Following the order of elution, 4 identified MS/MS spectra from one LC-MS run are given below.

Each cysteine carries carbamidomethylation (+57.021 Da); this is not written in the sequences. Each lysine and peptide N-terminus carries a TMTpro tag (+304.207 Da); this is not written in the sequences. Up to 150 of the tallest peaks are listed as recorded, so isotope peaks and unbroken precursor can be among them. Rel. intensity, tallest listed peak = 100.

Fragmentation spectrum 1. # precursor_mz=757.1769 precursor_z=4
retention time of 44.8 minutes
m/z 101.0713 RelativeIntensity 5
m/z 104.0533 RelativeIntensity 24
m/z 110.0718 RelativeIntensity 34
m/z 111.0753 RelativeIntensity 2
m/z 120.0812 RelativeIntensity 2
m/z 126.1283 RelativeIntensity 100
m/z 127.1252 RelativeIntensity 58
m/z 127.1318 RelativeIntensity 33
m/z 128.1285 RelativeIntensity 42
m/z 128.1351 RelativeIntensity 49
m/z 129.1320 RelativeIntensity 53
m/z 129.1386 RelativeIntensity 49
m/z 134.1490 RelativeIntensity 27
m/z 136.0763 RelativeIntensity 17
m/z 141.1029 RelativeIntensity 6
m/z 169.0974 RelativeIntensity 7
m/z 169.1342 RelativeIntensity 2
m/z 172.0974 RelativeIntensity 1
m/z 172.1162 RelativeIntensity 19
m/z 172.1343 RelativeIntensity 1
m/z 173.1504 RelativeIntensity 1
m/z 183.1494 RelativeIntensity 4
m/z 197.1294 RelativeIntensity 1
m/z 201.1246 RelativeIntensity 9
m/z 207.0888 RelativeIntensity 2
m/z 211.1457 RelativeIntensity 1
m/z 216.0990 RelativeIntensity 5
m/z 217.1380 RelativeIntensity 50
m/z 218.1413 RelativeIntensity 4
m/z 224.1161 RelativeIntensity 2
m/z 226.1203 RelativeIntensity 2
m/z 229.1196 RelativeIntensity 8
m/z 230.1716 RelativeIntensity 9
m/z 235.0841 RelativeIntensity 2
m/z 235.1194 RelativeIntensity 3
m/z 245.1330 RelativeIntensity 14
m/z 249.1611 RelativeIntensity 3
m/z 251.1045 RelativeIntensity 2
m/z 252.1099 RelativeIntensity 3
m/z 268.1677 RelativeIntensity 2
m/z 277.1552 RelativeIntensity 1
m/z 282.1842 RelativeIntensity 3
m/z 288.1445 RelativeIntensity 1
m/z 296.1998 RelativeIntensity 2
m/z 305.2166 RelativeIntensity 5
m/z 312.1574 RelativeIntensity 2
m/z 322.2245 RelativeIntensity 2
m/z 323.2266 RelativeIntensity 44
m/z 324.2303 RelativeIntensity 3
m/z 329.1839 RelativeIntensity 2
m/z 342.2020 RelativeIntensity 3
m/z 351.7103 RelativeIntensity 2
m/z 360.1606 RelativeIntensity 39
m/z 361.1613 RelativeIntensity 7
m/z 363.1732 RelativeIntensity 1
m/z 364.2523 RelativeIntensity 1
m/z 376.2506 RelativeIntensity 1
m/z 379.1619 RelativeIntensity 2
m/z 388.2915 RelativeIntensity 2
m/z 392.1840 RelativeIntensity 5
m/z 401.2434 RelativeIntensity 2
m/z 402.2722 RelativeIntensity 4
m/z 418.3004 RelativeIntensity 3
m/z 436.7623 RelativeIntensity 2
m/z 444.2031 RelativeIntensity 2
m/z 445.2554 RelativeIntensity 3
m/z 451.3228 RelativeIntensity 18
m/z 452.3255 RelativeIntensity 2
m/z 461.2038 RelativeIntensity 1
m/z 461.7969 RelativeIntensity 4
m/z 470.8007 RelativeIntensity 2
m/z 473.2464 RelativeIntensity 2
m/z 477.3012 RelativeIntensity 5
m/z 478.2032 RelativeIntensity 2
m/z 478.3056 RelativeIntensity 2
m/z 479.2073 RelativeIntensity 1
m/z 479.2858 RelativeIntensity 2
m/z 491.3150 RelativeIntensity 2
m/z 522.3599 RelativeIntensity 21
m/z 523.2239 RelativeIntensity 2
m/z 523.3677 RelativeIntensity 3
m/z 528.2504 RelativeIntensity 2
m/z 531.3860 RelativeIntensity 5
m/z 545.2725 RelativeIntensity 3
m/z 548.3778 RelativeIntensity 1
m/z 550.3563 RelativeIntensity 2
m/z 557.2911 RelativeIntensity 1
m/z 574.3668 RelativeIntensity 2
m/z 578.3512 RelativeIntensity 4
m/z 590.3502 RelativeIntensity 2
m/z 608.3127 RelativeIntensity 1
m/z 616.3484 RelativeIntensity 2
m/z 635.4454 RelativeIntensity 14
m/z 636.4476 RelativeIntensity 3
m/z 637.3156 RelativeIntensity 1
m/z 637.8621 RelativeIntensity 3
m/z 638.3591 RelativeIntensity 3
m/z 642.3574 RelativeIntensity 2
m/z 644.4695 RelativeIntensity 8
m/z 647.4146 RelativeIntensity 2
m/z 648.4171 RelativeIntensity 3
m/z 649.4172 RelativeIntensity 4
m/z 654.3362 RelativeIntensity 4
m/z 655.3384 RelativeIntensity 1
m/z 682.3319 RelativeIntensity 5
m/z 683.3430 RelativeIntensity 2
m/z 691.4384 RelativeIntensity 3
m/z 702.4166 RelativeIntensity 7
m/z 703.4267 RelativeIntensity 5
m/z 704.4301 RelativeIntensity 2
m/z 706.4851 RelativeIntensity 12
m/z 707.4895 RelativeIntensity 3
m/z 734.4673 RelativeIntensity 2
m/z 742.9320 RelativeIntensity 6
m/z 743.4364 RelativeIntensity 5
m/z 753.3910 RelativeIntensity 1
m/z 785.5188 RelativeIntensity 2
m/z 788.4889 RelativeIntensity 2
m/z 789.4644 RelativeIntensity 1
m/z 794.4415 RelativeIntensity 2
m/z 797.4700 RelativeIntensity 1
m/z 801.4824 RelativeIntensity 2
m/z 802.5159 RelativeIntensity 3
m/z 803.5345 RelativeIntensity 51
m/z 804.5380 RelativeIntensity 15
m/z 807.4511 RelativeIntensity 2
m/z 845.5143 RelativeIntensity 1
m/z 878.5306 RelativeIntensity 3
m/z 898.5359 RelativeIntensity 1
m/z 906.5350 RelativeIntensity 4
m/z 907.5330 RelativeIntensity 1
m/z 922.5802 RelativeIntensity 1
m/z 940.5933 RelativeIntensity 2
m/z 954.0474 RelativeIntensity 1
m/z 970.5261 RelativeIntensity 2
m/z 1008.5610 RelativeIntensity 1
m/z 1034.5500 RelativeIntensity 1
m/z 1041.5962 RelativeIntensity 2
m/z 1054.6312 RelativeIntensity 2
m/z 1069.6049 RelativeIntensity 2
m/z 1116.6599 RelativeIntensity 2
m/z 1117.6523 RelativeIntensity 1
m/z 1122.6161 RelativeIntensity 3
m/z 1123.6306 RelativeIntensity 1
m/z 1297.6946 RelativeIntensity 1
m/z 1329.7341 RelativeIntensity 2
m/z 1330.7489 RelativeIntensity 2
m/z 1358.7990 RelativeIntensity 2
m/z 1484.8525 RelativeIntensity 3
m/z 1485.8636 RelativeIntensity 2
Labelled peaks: {"451.3228": "y(1) +K", "522.3599": "y(2) +A", "635.4454": "y(3) +L", "706.4851": "y(4) +A", "803.5345": "y(5) +P", "402.2722": "y(5)++", "940.5933": "y(6) +H", "470.8007": "y(6)++", "1054.6312": "y(7) +N", "637.8621": "y(9)++ +GY", "1484.8525": "y(11) +PI", "742.9320": "y(11)++", "268.1677": "int PIG", "282.1842": "int PAL", "329.1839": "int SQI", "342.2020": "int LDL", "379.1619": "int YSQ", "392.1840": "int DLY", "545.2725": "int PIGYN", "682.3319": "int PIGYNH", "101.0713": "imm Q", "104.0533": "imm M", "110.0718": "imm H", "136.0763": "imm Y", "305.2166": "whole tag", "126.1283": "reporter ion", "127.1252": "reporter ion", "127.1318": "reporter ion", "128.1285": "reporter ion", "128.1351": "reporter ion", "129.1320": "reporter ion", "129.1386": "reporter ion", "134.1490": "reporter ion", "111.0753": "imm H M+1", "452.3255": "y(1) M+1", "523.3677": "y(2) M+1", "636.4476": "y(3) M+1", "638.3591": "y(9)++ M+1", "707.4895": "y(4) M+1", "743.4364": "y(11)++ M+1", "804.5380": "y(5) M+1", "1485.8636": "y(11) M+1"}
Proposed peptides: {"MLDLYSQISSVPIGYNHPALAK": "probable"}
Modifications: only the fixed ones; Stretches of unproven order: M1-V11, P12-I13, G14-Y15

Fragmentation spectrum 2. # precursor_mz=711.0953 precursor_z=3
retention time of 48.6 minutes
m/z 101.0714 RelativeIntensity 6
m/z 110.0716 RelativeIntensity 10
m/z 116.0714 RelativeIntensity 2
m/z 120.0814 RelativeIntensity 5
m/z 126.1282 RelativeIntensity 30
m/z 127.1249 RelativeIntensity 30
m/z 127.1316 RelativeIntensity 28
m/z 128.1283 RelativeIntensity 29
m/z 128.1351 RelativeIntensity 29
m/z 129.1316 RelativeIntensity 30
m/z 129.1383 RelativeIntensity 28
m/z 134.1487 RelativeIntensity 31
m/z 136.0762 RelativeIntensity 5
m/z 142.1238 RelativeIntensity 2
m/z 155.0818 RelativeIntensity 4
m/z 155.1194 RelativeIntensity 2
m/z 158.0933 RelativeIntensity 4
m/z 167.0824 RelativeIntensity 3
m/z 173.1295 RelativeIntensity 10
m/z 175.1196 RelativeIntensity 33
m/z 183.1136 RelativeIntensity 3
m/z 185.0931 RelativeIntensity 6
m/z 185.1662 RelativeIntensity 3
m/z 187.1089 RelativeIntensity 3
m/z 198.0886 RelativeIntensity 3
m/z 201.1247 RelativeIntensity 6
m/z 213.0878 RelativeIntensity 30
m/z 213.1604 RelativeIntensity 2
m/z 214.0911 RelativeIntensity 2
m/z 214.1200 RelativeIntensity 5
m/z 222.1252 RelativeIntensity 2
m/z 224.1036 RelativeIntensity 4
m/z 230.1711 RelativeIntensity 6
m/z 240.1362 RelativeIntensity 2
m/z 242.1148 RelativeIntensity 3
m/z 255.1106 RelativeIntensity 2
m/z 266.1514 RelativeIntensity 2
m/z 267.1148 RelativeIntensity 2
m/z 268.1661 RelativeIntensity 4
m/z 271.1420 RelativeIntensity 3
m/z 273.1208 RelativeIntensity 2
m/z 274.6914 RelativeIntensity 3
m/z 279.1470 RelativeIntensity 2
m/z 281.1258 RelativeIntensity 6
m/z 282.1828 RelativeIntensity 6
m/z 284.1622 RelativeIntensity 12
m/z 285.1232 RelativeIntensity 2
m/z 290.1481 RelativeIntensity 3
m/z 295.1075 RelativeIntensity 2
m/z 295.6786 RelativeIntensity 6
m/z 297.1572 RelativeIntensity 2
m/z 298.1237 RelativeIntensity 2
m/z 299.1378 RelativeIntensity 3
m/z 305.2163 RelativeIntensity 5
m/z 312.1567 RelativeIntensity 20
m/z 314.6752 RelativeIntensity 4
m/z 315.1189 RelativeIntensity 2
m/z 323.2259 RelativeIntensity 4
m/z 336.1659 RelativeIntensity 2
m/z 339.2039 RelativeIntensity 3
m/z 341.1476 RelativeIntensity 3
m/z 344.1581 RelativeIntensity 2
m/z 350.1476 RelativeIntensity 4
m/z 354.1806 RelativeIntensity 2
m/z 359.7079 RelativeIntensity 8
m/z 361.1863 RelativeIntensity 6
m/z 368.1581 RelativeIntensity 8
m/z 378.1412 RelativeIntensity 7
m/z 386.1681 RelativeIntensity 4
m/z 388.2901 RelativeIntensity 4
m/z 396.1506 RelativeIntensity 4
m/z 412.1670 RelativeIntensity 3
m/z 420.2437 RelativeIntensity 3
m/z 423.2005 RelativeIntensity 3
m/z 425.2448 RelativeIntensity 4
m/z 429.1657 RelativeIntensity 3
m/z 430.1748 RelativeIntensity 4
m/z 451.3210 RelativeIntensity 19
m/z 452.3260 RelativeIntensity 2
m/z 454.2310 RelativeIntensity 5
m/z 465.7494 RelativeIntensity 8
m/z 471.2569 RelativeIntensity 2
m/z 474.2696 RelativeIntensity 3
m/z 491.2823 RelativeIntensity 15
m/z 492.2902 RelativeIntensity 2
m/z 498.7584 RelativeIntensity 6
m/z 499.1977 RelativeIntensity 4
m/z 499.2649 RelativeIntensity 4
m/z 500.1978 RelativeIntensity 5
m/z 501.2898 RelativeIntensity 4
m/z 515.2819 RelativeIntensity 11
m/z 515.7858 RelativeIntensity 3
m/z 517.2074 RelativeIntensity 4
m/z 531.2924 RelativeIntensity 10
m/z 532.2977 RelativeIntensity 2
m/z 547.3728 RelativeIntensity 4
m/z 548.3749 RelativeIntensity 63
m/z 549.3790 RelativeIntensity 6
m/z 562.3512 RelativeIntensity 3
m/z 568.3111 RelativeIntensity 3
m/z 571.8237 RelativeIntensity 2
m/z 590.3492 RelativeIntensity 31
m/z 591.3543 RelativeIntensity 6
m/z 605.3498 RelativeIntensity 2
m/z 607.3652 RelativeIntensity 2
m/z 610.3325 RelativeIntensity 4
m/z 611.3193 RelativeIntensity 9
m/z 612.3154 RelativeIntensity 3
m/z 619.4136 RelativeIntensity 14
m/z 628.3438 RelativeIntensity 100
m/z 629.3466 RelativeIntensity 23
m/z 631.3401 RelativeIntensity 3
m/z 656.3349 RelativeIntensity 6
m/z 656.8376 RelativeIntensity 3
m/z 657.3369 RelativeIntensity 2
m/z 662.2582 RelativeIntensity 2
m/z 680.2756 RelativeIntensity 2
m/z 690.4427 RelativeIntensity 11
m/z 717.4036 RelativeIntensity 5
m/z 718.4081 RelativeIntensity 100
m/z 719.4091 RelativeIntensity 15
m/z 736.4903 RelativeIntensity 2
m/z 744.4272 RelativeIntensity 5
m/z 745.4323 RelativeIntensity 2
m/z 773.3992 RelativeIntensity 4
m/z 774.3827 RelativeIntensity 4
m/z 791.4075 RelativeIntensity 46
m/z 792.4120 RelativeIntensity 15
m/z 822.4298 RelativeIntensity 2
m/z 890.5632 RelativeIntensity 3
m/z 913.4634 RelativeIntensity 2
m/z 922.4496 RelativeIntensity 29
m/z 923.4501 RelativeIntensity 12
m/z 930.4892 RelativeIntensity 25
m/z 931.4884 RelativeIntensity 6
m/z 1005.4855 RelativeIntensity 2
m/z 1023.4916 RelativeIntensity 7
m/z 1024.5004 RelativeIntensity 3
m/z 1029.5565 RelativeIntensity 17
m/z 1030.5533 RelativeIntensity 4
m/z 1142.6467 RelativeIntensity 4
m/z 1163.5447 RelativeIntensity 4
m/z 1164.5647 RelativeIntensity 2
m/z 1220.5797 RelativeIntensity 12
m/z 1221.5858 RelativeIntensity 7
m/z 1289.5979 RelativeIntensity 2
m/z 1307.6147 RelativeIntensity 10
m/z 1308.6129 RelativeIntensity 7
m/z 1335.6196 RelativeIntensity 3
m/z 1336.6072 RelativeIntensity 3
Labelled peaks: {"451.3210": "y(1) +K", "548.3749": "y(2) +P", "274.6914": "y(2)++", "619.4136": "y(3) +A", "690.4427": "y(4) +A", "890.5632": "y(6) +SL", "420.2437": "b(1) +D", "491.2823": "b(2) +A", "590.3492": "b(3) +V", "718.4081": "b(4) +Q", "930.4892": "b(6) +PD", "1029.5565": "b(7) +V", "1142.6467": "b(8) +L", "913.4634": "b(6)-NH3", "562.3512": "a(3)", "240.1362": "int AAP", "312.1567": "int PDV", "341.1476": "int QPD", "101.0714": "imm Q", "305.2163": "whole tag", "126.1282": "reporter ion", "127.1249": "reporter ion", "127.1316": "reporter ion", "128.1283": "reporter ion", "128.1351": "reporter ion", "129.1316": "reporter ion", "129.1383": "reporter ion", "134.1487": "reporter ion", "452.3260": "y(1) M+1", "492.2902": "b(2) M+1", "549.3790": "y(2) M+1", "591.3543": "b(3) M+1", "719.4091": "b(4) M+1", "931.4884": "b(6) M+1", "1030.5533": "b(7) M+1"}
Proposed peptides: {"DAVQPDVLVSLAAPK": "confident"}
Modifications: only the fixed ones; Stretches of unproven order: P5-D6, S10-L11

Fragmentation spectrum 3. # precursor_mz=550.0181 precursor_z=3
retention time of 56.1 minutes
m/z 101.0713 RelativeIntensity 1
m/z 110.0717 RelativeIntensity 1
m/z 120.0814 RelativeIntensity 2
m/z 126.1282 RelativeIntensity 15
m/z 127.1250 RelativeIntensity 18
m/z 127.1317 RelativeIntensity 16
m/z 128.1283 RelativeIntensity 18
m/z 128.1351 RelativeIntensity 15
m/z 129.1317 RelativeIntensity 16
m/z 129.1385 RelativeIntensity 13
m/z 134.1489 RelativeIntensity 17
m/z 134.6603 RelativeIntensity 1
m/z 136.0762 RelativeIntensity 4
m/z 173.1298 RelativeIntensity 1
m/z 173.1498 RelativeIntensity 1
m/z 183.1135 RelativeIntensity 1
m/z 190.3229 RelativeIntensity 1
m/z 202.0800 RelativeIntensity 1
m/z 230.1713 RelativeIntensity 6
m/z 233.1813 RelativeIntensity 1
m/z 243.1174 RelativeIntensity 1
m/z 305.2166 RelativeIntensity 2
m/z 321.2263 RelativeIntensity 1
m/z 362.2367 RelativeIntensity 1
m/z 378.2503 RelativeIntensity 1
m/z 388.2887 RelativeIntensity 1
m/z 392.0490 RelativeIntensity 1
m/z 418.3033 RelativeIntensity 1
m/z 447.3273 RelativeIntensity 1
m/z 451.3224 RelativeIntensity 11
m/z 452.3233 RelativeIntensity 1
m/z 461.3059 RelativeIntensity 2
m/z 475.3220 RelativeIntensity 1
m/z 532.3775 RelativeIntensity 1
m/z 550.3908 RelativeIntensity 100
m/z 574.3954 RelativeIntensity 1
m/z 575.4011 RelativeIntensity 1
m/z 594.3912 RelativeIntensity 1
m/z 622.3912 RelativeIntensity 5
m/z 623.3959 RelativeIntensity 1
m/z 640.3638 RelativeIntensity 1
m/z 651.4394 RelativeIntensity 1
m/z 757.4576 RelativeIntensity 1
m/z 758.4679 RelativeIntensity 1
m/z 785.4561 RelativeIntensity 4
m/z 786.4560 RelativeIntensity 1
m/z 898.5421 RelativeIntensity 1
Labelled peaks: {"451.3224": "y(1) +K", "651.4394": "y(3) +TV", "362.2367": "b(1) +G", "475.3220": "b(2) +L", "622.3912": "b(3) +F", "785.4561": "b(4) +Y", "898.5421": "b(5) +L", "532.3775": "y(2)-H2O", "447.3273": "a(2)", "594.3912": "a(3)", "757.4576": "a(4)", "120.0814": "imm F", "136.0762": "imm Y", "305.2166": "whole tag", "126.1282": "reporter ion", "127.1250": "reporter ion", "127.1317": "reporter ion", "128.1283": "reporter ion", "128.1351": "reporter ion", "129.1317": "reporter ion", "129.1385": "reporter ion", "134.1489": "reporter ion", "452.3233": "y(1) M+1", "623.3959": "b(3) M+1", "758.4679": "a(4) M+1", "786.4560": "b(4) M+1"}
Proposed peptides: {"GLFYLVTVK": "confident"}
Modifications: only the fixed ones; Stretches of unproven order: T7-V8

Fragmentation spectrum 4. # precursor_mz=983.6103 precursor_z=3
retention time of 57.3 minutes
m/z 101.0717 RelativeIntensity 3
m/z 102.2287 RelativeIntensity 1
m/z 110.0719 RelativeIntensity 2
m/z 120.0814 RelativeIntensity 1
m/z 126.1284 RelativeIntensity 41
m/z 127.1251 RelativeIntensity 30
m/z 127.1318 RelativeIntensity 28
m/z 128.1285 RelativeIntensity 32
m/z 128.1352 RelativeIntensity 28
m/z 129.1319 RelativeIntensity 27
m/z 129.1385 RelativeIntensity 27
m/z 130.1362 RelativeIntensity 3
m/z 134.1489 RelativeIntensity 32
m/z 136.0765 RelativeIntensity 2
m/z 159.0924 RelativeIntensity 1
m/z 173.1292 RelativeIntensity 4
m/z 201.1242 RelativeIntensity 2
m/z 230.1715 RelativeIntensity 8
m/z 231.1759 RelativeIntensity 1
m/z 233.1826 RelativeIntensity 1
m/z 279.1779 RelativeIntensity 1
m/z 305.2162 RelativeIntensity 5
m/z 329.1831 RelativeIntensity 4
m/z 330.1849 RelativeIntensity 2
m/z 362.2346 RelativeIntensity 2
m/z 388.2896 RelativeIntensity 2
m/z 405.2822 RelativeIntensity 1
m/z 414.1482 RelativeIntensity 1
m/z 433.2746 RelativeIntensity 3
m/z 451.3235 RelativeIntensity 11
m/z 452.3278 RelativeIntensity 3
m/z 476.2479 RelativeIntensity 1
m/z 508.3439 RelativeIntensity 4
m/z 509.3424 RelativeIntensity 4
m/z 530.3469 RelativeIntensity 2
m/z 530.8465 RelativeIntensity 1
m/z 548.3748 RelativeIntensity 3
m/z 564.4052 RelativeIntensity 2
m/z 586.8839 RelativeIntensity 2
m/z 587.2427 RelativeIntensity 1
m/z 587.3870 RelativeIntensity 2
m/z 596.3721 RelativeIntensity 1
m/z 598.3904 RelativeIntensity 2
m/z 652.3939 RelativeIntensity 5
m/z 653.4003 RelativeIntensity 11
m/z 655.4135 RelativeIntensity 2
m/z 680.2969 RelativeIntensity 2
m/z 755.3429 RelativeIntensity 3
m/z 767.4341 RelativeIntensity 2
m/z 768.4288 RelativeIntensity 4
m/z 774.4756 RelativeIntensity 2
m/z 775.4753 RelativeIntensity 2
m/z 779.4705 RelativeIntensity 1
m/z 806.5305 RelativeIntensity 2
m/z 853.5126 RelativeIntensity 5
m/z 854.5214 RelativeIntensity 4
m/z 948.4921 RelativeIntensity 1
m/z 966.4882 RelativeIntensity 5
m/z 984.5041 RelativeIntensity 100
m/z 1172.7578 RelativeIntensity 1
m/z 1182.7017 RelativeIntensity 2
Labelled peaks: {"451.3235": "y(1) +K", "564.4052": "y(2) +L", "806.5305": "y(4) +EL", "362.2346": "b(1) +G", "433.2746": "b(2) +A", "530.3469": "b(5)++ +PPK", "1172.7578": "b(6) +I", "586.8839": "b(6)++", "774.4756": "y(11)-H2O++", "655.4135": "b(8)-NH3++", "405.2822": "a(2)", "120.0814": "imm F", "305.2162": "whole tag", "126.1284": "reporter ion", "127.1251": "reporter ion", "127.1318": "reporter ion", "128.1285": "reporter ion", "128.1352": "reporter ion", "129.1319": "reporter ion", "129.1385": "reporter ion", "130.1362": "reporter ion", "134.1489": "reporter ion", "452.3278": "y(1) M+1", "530.8465": "b(5)++ M+1", "587.3870": "b(6)++ M+1"}
Proposed peptides: {"GAPPKIPGGATLVFEVELLK": "probable"}
Modifications: only the fixed ones; Stretches of unproven order: P3-K5, P7-V16, E17-L18

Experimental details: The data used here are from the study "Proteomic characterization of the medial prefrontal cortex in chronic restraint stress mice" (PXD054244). This sample is of Mus musculus origin. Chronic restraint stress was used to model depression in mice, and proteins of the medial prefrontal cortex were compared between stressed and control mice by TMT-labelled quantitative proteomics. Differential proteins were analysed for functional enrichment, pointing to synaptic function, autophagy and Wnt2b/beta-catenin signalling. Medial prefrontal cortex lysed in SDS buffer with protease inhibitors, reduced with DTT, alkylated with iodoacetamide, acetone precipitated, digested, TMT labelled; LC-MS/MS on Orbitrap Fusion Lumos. Conditions of this sample: material: medial prefrontal cortex. Protease used: trypsin. MS instrument: Orbitrap Fusion Lumos.